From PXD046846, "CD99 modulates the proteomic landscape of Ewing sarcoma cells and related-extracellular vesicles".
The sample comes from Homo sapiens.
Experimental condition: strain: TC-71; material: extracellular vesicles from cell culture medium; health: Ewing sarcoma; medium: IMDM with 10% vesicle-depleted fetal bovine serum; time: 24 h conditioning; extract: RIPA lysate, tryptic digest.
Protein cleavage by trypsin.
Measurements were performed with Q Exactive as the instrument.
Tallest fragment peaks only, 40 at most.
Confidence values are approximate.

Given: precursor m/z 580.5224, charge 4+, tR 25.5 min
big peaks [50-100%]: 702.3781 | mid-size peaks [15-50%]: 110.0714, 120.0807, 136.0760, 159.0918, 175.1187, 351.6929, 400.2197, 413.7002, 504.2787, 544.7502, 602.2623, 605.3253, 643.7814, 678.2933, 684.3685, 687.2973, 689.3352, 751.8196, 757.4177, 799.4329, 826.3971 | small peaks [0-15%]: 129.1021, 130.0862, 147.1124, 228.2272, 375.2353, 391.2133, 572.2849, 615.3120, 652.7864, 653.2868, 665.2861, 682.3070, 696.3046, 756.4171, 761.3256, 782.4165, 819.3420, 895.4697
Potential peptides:
- (cam)-NRDFVHFDDTSEPPTETVR	0.65
- NRD(cam)FVHFDDTSEPPTETVR	0.05
- none of these	0.30
Fragment annotation for the first candidate: imm H (110.0714), imm F (120.0807), y1+ (175.1187), y6++ (351.6929), y3+ (375.2353), y7-H2O++ (391.2133), y7++ (400.2197), b6++ (413.7002), y4+ (504.2787), b8++ (544.7502), b9++ (602.2623), y5+ (605.3253), b10-H2O++ (643.7814), b10++ (652.7864), b10++ iso1 (653.2868), y6-H2O+ (684.3685), b11-H2O++ (687.2973), b5+ (689.3352), b11++ (696.3046), y6+ (702.3781), b12-H2O++ (751.8196), y7+ (799.4329), b6+ (826.3971)